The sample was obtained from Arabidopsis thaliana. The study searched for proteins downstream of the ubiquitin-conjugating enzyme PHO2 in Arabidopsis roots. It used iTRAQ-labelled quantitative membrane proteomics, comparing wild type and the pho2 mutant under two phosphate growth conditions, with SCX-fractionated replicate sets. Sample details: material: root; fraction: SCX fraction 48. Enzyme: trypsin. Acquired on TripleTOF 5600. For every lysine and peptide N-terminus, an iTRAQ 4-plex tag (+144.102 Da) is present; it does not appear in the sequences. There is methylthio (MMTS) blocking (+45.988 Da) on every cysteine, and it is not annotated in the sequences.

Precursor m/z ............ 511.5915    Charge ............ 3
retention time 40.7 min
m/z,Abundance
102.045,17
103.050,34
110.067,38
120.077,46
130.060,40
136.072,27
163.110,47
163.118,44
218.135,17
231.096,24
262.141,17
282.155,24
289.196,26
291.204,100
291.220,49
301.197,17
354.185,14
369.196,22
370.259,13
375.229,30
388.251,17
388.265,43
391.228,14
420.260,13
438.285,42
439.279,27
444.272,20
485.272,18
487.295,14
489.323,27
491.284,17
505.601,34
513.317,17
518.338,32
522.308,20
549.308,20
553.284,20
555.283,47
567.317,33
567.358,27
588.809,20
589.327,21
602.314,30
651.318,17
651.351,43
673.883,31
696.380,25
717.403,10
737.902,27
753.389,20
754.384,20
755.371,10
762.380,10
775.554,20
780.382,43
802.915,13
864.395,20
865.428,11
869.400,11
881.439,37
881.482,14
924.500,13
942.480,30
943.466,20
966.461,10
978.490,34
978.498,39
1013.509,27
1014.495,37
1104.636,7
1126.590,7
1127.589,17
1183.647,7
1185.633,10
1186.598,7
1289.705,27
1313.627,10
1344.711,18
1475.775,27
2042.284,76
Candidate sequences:
* HSWPTEEFISR - high
Modified residues: only the fixed ones; Cleavages seen: 7 of 10; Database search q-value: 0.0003; Observed mass: 1531.753 Da; Order taken from the database: H1-S2, I9-R11
Peak identities: {"375.23": "y3", "522.31": "y4", "651.35": "y5", "780.38": "y6", "881.44": "y7", "978.49": "y8", "369.20": "b2", "555.28": "b3", "753.39": "b5", "762.38": "y6-H2O", "864.40": "b6-H2O"}